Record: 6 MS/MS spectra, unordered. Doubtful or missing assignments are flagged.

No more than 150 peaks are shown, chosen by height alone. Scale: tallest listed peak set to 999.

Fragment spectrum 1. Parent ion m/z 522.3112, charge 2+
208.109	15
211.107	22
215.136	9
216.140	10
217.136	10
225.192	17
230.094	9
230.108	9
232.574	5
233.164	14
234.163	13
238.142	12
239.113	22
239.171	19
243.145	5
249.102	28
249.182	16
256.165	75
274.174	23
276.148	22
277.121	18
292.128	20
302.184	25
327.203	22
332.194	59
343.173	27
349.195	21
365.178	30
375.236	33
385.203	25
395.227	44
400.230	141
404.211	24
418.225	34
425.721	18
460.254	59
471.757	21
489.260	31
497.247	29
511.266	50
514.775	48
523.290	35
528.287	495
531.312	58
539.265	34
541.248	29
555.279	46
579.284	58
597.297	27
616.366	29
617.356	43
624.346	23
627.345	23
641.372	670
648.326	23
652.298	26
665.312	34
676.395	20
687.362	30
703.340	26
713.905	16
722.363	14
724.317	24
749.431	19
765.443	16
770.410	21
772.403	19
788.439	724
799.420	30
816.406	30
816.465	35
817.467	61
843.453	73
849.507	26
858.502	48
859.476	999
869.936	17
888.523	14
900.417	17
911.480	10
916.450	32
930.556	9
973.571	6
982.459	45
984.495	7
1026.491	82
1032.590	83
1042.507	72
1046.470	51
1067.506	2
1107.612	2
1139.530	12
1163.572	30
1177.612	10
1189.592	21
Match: AIAFLQQPR (confidence 0.90)
Annotation: 256.165 [b3]; 332.194 [internal IAF]; 400.230 [y3]; 460.254 [internal AFLQ]; 511.266 [y4-NH3]; 528.287 [y4]; 624.346 [y5-NH3]; 627.345 [b6-NH3]; 641.372 [y5]; 788.439 [y6]; 859.476 [y7]

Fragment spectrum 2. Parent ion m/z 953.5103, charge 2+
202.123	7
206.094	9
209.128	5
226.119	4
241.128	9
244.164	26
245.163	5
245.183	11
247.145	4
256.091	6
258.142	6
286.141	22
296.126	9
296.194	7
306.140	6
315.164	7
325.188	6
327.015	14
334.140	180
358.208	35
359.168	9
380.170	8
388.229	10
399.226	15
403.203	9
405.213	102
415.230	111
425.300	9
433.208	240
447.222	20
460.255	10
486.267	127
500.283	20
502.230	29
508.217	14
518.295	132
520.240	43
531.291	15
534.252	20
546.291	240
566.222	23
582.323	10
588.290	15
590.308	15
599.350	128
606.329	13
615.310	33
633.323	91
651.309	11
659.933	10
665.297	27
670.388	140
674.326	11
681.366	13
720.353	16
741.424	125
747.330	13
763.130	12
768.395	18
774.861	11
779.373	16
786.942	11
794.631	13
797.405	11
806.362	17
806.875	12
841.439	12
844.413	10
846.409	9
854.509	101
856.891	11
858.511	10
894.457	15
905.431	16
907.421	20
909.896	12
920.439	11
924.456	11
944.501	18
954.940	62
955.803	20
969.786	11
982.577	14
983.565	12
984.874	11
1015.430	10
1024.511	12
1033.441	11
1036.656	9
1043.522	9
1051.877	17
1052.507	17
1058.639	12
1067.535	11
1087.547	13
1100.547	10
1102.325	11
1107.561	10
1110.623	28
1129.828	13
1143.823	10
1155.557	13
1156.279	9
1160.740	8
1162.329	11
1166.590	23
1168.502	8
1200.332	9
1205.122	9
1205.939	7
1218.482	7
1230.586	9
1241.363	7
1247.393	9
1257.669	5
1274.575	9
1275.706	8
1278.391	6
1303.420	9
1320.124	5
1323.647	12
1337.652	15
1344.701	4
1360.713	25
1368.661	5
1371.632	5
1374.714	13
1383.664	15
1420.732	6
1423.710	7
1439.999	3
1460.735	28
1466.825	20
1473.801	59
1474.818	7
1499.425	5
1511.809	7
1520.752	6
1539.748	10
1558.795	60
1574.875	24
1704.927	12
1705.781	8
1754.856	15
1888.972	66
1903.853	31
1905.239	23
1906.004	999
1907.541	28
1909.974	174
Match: FGEVISYQQLAALAGNPK (confidence 0.99)
Annotation: 244.164 [y2]; 286.141 [internal GEV]; 334.140 [b3]; 358.208 [y3]; 399.226 [internal GEVI]; 405.213 [a4]; 415.230 [y4]; 433.208 [b4]; 486.267 [y5]; 518.295 [a5]; 546.291 [b5]; 582.323 [y6-NH3]; 599.350 [y6]; 615.310 [b6-H2O]; 633.323 [b6]; 670.388 [y7]; 741.424 [y8]; 786.942 [y15++]; 854.509 [y9]; 907.421 [b8-NH3]; 944.501 [precursor-H2O++]; 1024.511 [a9]; 1052.507 [b9]; 1110.623 [y11]; 1360.713 [y13]; 1473.801 [y14]; 1906.004 [precursor]

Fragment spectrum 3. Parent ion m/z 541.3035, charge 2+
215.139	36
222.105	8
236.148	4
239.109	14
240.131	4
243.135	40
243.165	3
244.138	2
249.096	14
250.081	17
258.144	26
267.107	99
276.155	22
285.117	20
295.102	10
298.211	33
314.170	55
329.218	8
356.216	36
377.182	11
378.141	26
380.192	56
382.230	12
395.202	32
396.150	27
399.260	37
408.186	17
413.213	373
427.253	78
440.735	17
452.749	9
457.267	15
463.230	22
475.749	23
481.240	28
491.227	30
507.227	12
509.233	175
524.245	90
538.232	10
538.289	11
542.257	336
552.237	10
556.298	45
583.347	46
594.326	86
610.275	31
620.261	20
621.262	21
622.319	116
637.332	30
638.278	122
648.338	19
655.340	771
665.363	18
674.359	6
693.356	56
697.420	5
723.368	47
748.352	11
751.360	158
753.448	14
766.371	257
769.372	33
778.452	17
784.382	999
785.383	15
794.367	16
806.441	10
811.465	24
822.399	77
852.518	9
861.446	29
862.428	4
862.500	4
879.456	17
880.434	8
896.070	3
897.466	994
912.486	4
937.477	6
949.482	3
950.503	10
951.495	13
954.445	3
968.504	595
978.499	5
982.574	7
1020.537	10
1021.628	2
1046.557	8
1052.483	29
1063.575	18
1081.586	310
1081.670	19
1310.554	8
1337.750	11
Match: LALELEHEK (confidence 0.99)
Annotation: 215.139 [internal LE-CO]; 243.135 [internal LE]; 244.138 [internal LE iso1]; 249.096 [internal EH-H2O]; 258.144 [y2-H2O]; 267.107 [internal EH]; 276.155 [y2]; 298.211 [b3]; 314.170 [internal ALE]; 356.216 [internal LEL]; 378.141 [internal EHE-H2O]; 380.192 [internal LEH]; 395.202 [y3-H2O]; 396.150 [internal EHE]; 399.260 [a4]; 413.213 [y3]; 427.253 [b4]; 475.749 [y8-H2O++]; 509.233 [internal ELEH]; 524.245 [y4-H2O]; 637.332 [y5-H2O]; 655.340 [y5]; 766.371 [y6-H2O]; 784.382 [y6]; 785.383 [y6 iso1]; 806.441 [b7]; 879.456 [y7-H2O]; 880.434 [y7-NH3]; 897.466 [y7]; 968.504 [y8]; 1081.586 [precursor]

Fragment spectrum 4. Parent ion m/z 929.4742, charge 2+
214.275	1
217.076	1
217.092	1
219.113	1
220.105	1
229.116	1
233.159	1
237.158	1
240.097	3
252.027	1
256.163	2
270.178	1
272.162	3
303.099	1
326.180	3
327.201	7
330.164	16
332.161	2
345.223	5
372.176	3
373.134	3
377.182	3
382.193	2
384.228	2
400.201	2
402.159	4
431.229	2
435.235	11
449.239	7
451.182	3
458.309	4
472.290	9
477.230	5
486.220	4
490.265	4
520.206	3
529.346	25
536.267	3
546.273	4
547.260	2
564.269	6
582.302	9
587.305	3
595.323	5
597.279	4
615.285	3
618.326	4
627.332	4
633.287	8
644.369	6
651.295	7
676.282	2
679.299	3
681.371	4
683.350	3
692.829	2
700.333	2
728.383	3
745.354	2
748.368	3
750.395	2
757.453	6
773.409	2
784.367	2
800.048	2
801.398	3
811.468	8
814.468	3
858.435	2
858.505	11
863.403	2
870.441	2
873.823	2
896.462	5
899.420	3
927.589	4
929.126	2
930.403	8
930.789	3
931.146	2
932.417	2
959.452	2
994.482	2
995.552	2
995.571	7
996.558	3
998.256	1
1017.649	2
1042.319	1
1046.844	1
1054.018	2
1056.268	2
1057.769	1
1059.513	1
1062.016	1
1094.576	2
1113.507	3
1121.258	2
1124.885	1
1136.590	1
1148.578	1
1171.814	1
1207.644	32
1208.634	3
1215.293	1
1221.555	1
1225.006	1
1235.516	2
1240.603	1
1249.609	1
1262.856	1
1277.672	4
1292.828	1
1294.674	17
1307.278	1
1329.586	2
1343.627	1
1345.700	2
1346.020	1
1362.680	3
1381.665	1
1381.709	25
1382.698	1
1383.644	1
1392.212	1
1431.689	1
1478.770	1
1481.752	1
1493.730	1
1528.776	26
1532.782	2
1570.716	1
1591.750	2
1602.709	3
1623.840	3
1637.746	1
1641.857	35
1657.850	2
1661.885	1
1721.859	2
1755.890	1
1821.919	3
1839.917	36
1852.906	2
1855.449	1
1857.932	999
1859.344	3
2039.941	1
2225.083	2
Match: EKQAPRNASKPSSSTNR (confidence 0.60)
Annotation: 546.273 [y5-H2O]; 564.269 [y5]; 595.323 [b11-H2O++]; 633.287 [y6-H2O]; 651.295 [y6]; 728.383 [y14-NH3++]; 748.368 [y7]; 858.435 [y8-H2O]; 1148.578 [y11]; 1207.644 [b11]; 1277.672 [b12-NH3]; 1294.674 [b12]; 1381.709 [b13]

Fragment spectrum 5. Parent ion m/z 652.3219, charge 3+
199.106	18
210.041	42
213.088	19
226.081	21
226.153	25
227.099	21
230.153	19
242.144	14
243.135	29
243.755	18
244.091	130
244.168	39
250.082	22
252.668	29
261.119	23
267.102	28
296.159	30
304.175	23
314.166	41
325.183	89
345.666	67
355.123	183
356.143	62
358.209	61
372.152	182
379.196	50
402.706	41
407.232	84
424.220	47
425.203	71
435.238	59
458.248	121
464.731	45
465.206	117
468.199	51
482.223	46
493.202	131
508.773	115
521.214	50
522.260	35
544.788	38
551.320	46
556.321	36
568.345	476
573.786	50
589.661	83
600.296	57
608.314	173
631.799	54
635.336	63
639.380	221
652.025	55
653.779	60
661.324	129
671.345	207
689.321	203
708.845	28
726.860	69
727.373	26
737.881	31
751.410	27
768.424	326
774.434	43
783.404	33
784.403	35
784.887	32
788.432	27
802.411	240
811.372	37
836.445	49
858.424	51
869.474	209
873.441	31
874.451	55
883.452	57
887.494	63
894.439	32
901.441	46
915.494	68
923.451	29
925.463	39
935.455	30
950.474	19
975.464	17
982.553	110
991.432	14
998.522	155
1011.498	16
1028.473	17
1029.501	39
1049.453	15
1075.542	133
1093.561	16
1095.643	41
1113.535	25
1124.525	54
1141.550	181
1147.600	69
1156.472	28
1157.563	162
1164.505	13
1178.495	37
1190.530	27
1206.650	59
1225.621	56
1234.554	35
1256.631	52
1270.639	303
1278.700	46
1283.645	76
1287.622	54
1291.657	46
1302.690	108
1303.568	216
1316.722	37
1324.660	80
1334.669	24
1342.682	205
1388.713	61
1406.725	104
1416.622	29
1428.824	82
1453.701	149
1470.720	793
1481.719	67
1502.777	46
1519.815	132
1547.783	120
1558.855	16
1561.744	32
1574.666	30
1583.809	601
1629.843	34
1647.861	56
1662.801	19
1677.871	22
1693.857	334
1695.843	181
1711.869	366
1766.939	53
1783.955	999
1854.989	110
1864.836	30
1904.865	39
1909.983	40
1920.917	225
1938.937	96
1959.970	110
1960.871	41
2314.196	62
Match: DQQLEALQQEHLDLM[+15.9949]K (confidence 0.99)
Annotation: 226.081 [b2-H2O]; 244.091 [b2]; 355.123 [b3-NH3]; 372.152 [b3]; 407.232 [y3]; 522.260 [y4]; 635.336 [y5]; 671.345 [y11++]; 708.845 [b12-NH3++]; 726.860 [y12-H2O++]; 783.404 [y13-H2O++]; 901.441 [y7]; 1011.498 [y8-H2O]; 1029.501 [y8]; 1093.561 [y9-CH4SO]; 1157.563 [y9]; 1206.650 [y10-CH4SO]; 1270.639 [y10]; 1324.660 [y11-NH3]; 1406.725 [y12-CH4SO]; 1453.701 [y12-NH3]; 1470.720 [y12]; 1519.815 [y13-CH4SO]; 1583.809 [y13]; 1647.861 [y14-CH4SO]; 1693.857 [y14-H2O]; 1711.869 [y14]

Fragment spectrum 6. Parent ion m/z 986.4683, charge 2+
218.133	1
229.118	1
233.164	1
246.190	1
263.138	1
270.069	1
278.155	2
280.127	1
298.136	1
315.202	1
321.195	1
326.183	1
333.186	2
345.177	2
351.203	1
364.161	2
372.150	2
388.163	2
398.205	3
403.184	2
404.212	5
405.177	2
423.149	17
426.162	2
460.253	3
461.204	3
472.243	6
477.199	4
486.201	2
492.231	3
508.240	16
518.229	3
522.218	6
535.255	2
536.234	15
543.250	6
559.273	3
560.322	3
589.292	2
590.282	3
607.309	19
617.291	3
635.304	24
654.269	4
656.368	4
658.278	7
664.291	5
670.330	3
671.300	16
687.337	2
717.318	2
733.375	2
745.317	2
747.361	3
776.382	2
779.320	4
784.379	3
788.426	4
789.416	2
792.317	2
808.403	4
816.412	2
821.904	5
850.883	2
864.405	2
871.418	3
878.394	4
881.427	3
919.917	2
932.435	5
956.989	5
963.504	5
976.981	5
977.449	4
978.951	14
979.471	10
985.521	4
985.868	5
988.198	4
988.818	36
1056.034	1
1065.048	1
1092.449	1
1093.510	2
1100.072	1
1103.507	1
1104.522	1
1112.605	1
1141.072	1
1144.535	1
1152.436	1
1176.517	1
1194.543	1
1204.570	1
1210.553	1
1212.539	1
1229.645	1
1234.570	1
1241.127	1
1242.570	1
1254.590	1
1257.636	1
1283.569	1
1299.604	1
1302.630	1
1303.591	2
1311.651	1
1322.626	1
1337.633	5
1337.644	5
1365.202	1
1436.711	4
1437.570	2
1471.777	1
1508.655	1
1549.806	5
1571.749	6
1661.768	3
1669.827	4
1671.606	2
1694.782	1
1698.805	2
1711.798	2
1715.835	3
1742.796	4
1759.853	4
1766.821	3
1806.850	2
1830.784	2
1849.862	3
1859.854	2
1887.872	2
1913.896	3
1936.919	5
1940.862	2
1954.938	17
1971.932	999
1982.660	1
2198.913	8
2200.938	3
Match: YGSDIVPFSKVDEEQMK (confidence 0.60)
Annotation: 278.155 [y2]; 280.127 [a3]; 423.149 [b4]; 508.240 [a5]; 518.229 [b5-H2O]; 535.255 [y4]; 536.234 [b5]; 607.309 [a6]; 617.291 [b6-H2O]; 635.304 [b6]; 664.291 [y5]; 779.320 [y6]; 878.394 [y7]; 977.449 [precursor-H2O++]; 1093.510 [y9]; 1337.644 [y11]; 1436.711 [y12]; 1549.806 [y13]; 1694.782 [b15]; 1971.932 [precursor]

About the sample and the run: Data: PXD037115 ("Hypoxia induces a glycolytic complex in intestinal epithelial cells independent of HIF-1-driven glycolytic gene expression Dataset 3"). Taxon: Homo sapiens. The digesting enzyme was trypsin. Source instrument: Q Exactive. Processing: isotope clusters collapsed and converted to charge 1; other peaks left as measured.